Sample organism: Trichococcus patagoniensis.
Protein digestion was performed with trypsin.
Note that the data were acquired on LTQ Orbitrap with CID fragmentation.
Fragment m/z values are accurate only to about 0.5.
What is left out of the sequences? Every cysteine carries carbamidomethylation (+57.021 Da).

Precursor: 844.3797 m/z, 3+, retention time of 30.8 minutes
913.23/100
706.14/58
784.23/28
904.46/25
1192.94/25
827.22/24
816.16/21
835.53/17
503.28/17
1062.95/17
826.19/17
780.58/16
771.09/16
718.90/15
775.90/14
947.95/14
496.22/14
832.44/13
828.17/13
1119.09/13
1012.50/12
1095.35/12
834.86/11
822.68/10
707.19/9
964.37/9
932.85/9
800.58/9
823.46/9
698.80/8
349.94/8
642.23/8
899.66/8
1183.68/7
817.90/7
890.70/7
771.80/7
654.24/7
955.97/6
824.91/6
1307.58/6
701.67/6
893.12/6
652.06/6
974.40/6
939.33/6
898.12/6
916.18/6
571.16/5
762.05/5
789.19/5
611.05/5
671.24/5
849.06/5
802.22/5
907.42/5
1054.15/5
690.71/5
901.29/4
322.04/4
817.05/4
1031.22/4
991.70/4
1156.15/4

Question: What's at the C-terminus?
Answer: Residue: lysine (K).

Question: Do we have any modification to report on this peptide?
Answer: None to report.

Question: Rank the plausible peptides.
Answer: GYWTETNGERIEMEEPSNNFK, very high

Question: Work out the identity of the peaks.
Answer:
m/z 706.14: y6
m/z 835.53: y7
m/z 964.37: y8
m/z 1095.35: y9
m/z 947.95: y16 2+
m/z 1012.50: y17 2+
m/z 1156.15: y19 2+
m/z 771.09: y19 3+
m/z 1307.58: b11
m/z 654.24: b11 2+
m/z 718.90: b12 2+
m/z 784.23: b13 2+
m/z 849.06: b14 2+
m/z 913.23: b15 2+
m/z 1192.94: b20 2+
m/z 904.46: b15-H2O 2+
m/z 707.19: y6 M+1

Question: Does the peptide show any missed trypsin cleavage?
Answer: 1 altogether: after R10.

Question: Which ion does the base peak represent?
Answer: The peak at m/z 913.23 is b15 2+: the first 15 residues (GYWTETNGERIEMEE), charge 2+.

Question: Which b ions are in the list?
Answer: b11, b12, b13, b14, b15 and b20.

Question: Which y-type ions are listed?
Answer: y6, y7, y8, y9, y16, y17 and y19.